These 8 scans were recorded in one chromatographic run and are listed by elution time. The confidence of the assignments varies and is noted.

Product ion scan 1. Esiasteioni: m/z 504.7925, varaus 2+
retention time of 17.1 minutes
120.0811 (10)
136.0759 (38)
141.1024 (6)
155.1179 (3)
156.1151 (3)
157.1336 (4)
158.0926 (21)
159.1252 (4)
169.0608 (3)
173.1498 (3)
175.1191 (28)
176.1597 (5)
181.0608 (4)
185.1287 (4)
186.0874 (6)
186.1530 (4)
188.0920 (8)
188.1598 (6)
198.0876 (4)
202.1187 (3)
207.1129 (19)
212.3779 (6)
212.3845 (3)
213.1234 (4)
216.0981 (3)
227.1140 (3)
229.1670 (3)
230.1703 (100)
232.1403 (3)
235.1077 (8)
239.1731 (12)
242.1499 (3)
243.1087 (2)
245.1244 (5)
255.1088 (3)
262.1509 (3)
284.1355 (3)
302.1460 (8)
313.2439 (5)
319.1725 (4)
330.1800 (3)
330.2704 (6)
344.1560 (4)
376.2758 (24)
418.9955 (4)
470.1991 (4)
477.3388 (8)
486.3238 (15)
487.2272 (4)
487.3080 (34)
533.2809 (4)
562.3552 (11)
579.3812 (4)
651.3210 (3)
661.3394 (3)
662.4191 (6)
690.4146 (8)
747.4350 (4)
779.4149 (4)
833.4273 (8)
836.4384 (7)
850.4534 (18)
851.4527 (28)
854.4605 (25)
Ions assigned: 175.12 is y1 | 262.15 is y2 | 319.17 is y3 | 651.32 is y6 | 562.36 is b3 | 690.41 is b4 | 747.44 is b5 | 158.09 is y1-NH3 | 245.12 is y2-NH3 | 302.15 is y3-NH3 | 487.23 is y5-NH3 | 330.27 is a1 | 477.34 is a2 | 662.42 is a4 | 243.11 is internal GQG | 120.08 is imm. F | 230.17 is whole tag
Likeliest peptide: (+229.16)-KFGQGSR - about even; else K(+229.16)FGQGSR - less likely
Localization is not certain.

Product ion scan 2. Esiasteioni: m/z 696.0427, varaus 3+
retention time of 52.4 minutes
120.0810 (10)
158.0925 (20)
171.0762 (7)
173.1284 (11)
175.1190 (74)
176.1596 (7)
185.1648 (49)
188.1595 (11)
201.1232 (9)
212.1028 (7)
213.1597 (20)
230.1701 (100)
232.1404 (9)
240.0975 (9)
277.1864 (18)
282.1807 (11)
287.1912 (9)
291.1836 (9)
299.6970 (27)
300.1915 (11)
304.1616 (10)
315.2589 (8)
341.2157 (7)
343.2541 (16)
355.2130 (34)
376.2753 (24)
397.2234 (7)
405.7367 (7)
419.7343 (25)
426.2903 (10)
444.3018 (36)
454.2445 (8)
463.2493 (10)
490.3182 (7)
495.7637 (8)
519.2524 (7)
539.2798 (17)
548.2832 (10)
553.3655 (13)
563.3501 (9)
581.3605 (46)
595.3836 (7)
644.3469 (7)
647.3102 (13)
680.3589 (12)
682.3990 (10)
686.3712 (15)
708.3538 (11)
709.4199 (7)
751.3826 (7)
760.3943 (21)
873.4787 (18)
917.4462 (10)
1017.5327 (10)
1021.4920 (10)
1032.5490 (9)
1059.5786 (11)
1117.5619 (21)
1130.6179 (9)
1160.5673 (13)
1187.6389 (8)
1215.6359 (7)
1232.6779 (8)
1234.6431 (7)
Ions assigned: 175.12 is y1 | 304.16 is y2 | 519.25 is y4 | 647.31 is y5 | 760.39 is y6 | 873.48 is y7 | 1059.58 is y9 | 343.25 is b1 | 444.30 is b2 | 581.36 is b3 | 291.18 is b3^2 | 709.42 is b4 | 355.21 is b4^2 | 419.73 is b5^2 | 463.25 is b6^2 | 158.09 is y1-NH3 | 426.29 is b2-H2O | 563.35 is b3-H2O | 282.18 is b3-H2O^2 | 454.24 is b6-H2O^2 | 548.28 is b8-H2O^2 | 315.26 is a1 | 553.37 is a3 | 185.16 is internal VL-CO | 213.16 is internal VL | 300.19 is internal SVL | 230.17 is whole tag
Likeliest peptide: (+229.16)-ITHQESTSVLLQQSER via the M+1 peak - almost certain
Modifications: a TMT 6/10/11-plex tag on the N-terminus | Molecular formula: C85[13C]4H150N25[15N]O31 | Calculated mass: 2084.1065 Da | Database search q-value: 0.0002

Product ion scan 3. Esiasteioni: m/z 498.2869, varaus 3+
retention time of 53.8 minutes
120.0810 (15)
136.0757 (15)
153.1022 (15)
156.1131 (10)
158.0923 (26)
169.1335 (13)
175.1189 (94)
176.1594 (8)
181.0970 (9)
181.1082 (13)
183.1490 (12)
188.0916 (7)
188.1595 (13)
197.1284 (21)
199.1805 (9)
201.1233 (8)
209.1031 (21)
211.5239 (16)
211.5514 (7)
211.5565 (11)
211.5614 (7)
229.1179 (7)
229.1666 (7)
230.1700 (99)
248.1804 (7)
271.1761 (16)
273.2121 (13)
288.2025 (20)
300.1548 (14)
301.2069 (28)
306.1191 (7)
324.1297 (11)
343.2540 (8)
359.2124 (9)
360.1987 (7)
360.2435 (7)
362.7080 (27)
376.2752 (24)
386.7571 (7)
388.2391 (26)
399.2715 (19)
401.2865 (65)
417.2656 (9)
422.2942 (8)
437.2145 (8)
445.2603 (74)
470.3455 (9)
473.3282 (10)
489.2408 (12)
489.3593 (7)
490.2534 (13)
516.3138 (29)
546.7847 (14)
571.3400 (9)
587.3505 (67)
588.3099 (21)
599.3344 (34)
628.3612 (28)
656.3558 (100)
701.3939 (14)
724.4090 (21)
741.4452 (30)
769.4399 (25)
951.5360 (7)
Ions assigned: 175.12 is y1 | 288.20 is y2 | 401.29 is y3 | 516.31 is y4 | 587.35 is y5 | 724.41 is y6 | 362.71 is y6^2 | 951.54 is y9 | 301.21 is b1 | 388.24 is b2 | 445.26 is b3 | 599.33 is b5 | 656.36 is b6 | 769.44 is b7 | 546.78 is b10^2 | 158.09 is y1-NH3 | 271.18 is y2-NH3 | 588.31 is y12-NH3^2 | 273.21 is a1 | 360.24 is a2 | 417.27 is a3 | 571.34 is a5 | 628.36 is a6 | 741.45 is a7 | 181.11 is internal HA-CO | 201.12 is internal DL-CO | 209.10 is internal HA | 229.12 is internal DL | 300.15 is internal ADL | 324.13 is internal HAD | 437.21 is internal LHAD | 230.17 is whole tag
Likeliest peptide: (+229.16)-ASGPGGLHADLLR - almost certain
Modifications: a TMT 6/10/11-plex tag on the N-terminus | Molecular formula: C62[13C]4H110N19[15N]O19 | Calculated mass: 1491.8361 Da | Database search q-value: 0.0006

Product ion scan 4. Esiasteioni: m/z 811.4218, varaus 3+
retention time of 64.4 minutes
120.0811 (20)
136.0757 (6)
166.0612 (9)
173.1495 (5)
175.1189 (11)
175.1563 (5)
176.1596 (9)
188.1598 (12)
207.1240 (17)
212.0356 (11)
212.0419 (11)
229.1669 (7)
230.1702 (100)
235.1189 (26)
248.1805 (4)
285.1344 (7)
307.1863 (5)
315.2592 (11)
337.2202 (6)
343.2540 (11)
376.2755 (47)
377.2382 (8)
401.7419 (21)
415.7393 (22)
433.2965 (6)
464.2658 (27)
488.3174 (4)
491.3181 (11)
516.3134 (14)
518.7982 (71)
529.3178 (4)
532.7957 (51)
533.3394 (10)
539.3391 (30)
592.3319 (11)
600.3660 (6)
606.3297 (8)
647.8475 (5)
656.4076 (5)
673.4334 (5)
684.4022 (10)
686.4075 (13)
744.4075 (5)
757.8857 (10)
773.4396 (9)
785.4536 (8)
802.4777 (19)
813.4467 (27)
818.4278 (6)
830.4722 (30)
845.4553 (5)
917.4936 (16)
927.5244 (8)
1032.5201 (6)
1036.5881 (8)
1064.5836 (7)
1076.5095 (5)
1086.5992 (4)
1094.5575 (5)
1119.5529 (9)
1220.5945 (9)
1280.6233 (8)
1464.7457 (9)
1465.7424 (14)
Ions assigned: 376.28 is y1 | 539.34 is y2 | 686.41 is y3 | 773.44 is y4 | 917.49 is y6 | 1032.52 is y7 | 1119.55 is y8 | 1220.59 is y9 | 377.24 is b1 | 533.34 is b2 | 830.47 is b5 | 415.74 is b5^2 | 927.52 is b6 | 464.27 is b6^2 | 1064.58 is b7 | 532.80 is b7^2 | 606.33 is b8^2 | 757.89 is b11^2 | 516.31 is b2-NH3 | 307.19 is b3-NH3^2 | 684.40 is b4-NH3 | 813.45 is b5-NH3 | 647.85 is b9-H2O^2 | 802.48 is a5 | 1036.59 is a7 | 207.12 is internal PH-CO | 235.12 is internal PH | 285.13 is internal HF | 120.08 is imm. F | 136.08 is imm. Y | 230.17 is whole tag
Likeliest peptide: (+229.16)-FRPAEPHFTSDGSSFYK(+229.16) via the M+1 peak - almost certain
Modifications: a TMT 6/10/11-plex tag on the N-terminus and a TMT 6/10/11-plex tag on K17 | Molecular formula: C107[13C]8H165N25[15N]2O31 | Calculated mass: 2430.2374 Da | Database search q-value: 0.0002

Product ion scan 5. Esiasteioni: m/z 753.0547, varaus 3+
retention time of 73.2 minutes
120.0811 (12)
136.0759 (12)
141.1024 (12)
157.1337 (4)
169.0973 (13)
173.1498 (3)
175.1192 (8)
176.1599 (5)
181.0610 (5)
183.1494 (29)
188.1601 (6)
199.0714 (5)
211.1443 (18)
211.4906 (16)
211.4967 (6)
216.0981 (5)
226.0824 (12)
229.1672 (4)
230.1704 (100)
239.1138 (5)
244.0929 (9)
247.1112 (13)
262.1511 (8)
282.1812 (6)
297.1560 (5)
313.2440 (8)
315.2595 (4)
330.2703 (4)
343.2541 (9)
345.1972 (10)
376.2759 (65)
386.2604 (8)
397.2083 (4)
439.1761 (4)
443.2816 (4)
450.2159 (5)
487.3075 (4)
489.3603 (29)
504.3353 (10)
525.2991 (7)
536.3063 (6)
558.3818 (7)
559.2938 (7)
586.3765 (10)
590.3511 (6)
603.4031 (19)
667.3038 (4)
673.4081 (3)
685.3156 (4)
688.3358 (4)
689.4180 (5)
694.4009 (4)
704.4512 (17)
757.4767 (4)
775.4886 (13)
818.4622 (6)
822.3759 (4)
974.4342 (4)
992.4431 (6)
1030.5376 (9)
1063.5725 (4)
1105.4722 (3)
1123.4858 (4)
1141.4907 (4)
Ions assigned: 376.28 is y1 | 489.36 is y2 | 603.40 is y3 | 704.45 is y4 | 775.49 is y5 | 244.09 is b2 | 685.32 is b6 | 822.38 is b7 | 1141.49 is b10 | 586.38 is y3-NH3 | 757.48 is y5-H2O | 226.08 is b2-H2O | 667.30 is b6-H2O | 992.44 is b9-H2O | 1123.49 is b10-H2O | 216.10 is a2 | 282.18 is internal PLA | 230.17 is whole tag
Likeliest peptide: ENVDNLHTSMMPLATNLK(+229.16) - almost certain
Modifications: a TMT 6/10/11-plex tag on K18 | Molecular formula: C93[13C]4H162N25[15N]O31S2 | Calculated mass: 2256.1445 Da | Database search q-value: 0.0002

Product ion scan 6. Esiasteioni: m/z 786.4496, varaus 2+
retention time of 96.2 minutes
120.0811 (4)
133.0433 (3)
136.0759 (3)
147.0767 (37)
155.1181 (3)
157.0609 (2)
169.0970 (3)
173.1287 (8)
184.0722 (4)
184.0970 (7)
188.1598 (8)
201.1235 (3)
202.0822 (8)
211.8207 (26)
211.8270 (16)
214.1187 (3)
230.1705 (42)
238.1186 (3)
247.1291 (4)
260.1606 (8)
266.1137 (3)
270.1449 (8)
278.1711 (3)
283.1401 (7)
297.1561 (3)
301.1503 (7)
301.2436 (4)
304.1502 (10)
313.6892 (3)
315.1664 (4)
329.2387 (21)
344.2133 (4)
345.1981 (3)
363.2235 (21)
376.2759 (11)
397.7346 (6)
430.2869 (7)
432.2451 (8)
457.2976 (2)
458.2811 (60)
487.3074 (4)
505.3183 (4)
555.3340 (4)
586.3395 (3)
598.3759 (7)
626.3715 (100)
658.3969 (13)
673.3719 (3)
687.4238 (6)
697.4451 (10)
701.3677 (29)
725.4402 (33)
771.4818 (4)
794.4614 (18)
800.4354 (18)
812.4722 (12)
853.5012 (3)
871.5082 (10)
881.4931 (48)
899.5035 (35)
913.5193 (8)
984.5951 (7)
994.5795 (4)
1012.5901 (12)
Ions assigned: 147.08 is y1 | 260.16 is y2 | 329.24 is b1 | 458.28 is b2 | 555.33 is b3 | 626.37 is b4 | 725.44 is b5 | 812.47 is b6 | 899.50 is b7 | 1012.59 is b8 | 794.46 is b6-H2O | 881.49 is b7-H2O | 994.58 is b8-H2O | 301.24 is a1 | 430.29 is a2 | 598.38 is a4 | 697.45 is a5 | 871.51 is a7 | 984.60 is a8 | 169.10 is internal PA | 173.13 is internal SI-CO | 184.07 is internal NS-H2O | 201.12 is internal SI | 202.08 is internal NS | 214.12 is internal VN | 283.14 is internal VNS-H2O | 297.16 is internal NSI-H2O | 301.15 is internal VNS | 315.17 is internal NSI | 230.17 is whole tag
Likeliest peptide: (+229.16)-VEPAVSSIVNSIQ - almost certain
Modifications: a TMT 6/10/11-plex tag on the N-terminus | Molecular formula: C66[13C]4H119N16[15N]O23 | Calculated mass: 1570.8769 Da | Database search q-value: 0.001

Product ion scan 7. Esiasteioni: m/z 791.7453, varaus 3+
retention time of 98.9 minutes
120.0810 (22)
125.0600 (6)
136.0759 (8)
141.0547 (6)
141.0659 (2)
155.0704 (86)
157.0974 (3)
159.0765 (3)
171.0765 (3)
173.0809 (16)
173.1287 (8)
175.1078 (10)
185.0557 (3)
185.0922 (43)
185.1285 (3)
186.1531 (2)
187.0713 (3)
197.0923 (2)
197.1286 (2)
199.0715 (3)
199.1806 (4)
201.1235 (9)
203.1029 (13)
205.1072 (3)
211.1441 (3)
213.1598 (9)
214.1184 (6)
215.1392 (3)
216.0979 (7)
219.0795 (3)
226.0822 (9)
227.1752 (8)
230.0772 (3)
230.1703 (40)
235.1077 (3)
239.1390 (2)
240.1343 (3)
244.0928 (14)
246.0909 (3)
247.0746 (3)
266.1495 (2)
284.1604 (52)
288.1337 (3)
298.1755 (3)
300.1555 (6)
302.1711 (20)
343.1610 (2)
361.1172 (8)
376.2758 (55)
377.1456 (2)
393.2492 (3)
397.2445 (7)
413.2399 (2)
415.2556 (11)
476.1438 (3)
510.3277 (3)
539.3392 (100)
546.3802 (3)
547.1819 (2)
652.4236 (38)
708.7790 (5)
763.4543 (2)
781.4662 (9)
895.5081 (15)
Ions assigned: 376.28 is y1 | 539.34 is y2 | 652.42 is y3 | 781.47 is y4 | 895.51 is y5 | 203.10 is b2 | 302.17 is b3 | 415.26 is b4 | 763.45 is y4-H2O | 185.09 is b2-H2O | 284.16 is b3-H2O | 397.24 is b4-H2O | 510.33 is b5-H2O | 175.11 is a2 | 141.07 is internal GT-H2O | 159.08 is internal GT | 173.13 is internal TV-CO | 185.13 is internal LA | 187.07 is internal AD | 199.18 is internal LL-CO | 201.12 is internal TV | 213.16 is internal VL | 214.12 is internal VN | 216.10 is internal NE-CO | 219.08 is internal DM-CO | 226.08 is internal NE-H2O | 227.18 is internal LL | 230.08 is internal ND | 244.09 is internal NE | 246.09 is internal MN | 247.07 is internal DM | 300.16 is internal LAD | 343.16 is internal VNE | 361.12 is internal DMN | 377.15 is internal NDF | 413.24 is internal LLAD | 476.14 is internal DMND | 120.08 is imm. F | 136.08 is imm. Y | 230.17 is whole tag
Likeliest peptide: TTVLLADMNDFGTVNEIYK(+229.16) - highly likely
Modifications: a TMT 6/10/11-plex tag on K19 | Molecular formula: C103[13C]4H170N23[15N]O34S | Calculated mass: 2372.2137 Da | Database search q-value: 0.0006

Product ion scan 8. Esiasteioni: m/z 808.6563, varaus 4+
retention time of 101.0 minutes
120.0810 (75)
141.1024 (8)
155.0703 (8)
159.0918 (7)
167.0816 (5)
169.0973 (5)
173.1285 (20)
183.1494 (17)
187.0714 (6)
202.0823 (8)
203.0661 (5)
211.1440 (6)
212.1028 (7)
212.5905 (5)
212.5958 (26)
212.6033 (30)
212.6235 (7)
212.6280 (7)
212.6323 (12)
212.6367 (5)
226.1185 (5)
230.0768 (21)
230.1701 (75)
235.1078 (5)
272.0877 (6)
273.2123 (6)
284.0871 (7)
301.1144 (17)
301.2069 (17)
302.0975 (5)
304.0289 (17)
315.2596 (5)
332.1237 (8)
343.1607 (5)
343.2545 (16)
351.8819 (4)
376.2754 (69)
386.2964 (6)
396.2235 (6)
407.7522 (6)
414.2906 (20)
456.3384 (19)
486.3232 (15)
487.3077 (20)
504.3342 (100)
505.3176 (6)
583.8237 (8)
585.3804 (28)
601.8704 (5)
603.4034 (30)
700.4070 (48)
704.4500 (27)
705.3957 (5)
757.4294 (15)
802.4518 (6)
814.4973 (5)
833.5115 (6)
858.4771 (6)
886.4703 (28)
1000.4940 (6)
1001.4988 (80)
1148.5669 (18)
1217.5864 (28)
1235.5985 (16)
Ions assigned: 376.28 is y1 | 504.33 is y2 | 603.40 is y3 | 704.45 is y4 | 343.25 is b1 | 456.34 is b2 | 585.38 is b3 | 700.41 is b4 | 757.43 is b5 | 886.47 is b6 | 1001.50 is b7 | 1148.57 is b8 | 1235.60 is b9 | 486.32 is y2-H2O | 487.31 is y2-NH3 | 814.50 is y5-H2O | 407.75 is y5-H2O^2 | 1217.59 is b9-H2O | 315.26 is a1 | 858.48 is a6 | 187.07 is internal GE | 202.08 is internal SN | 203.07 is internal DS | 230.08 is internal ND | 235.11 is internal FS | 284.09 is internal EDG-H2O | 301.11 is internal NDA | 302.10 is internal EDG | 343.16 is internal LND | 120.08 is imm. F | 230.17 is whole tag
Likeliest peptide: (+229.16)-LLEDGEDFSLNDALDSSNSM(+15.99)QTVQK(+229.16) via the M+1 peak - highly likely
Modifications: a TMT 6/10/11-plex tag on the N-terminus, oxidation on M20 and a TMT 6/10/11-plex tag on K25 | Molecular formula: C130[13C]8H222N32[15N]2O52S | Calculated mass: 3229.5702 Da | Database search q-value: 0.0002

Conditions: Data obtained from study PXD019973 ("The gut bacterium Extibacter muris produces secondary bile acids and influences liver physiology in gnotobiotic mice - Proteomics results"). Biological source: Mus musculus. Conditions of this sample: material: liver. Proteolysis was carried out with trypsin. MS used: Q Exactive HF.